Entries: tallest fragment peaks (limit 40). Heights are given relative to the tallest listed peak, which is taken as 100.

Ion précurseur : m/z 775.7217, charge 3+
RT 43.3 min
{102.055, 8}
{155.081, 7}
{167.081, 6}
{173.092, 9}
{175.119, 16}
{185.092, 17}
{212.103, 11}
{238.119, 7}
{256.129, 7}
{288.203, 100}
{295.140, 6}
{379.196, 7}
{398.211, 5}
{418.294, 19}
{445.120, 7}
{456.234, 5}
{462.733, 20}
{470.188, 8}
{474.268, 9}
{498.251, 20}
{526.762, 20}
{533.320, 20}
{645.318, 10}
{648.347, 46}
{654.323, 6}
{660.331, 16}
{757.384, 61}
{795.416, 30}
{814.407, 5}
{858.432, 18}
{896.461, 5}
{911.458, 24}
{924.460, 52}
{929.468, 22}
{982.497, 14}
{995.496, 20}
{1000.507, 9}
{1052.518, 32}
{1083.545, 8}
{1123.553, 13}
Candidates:
1) (itraq8)-LDDFEAGATTAATPGEADLR, 99%
PTMs: an iTRAQ 8-plex tag on the N-terminus; Elemental formula: C92[13C]7H157N26[15N]O37; Theoretical neutral mass: 2324.1439 Da; Precursor error: -0.3 ppm; Share of listed intensity explained: 82%; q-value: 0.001; Residues whose order the peaks leave open: G15-E16, A17-D18
Annotation: 288.203 [y2]; 757.384 [y7]; 924.460 [b5]; 648.347 [b3]; 1052.518 [b7]; 795.416 [b4]; 911.458 [y9-H2O]; 929.468 [y9]; 995.496 [b6]; 533.320 [b2]; 418.294 [b1]; 858.432 [y8]; 660.331 [y6]; 175.119 [y1]; 982.497 [y10-H2O]; 1123.553 [b8]; 173.092 [int AT]; 474.268 [y4]; 1000.507 [y10]; 1083.545 [y11-H2O]; 102.055 [imm E]; 470.188 [int PGEAD]; 379.196 [y7 2+]; 256.129 [int TPG]; 238.119 [int TPG-H2O]; 155.081 [int PG]; 456.234 [y9-H2O 2+]; 896.461 [a5]

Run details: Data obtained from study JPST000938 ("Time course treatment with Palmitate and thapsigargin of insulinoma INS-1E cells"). The specimen is from Rattus rattus. The sample: material: INS-1E insulinoma cells; strain: INS-1E. The digest was prepared with trypsin. Precursors were fragmented using HCD; instrument: LTQ Orbitrap Velos.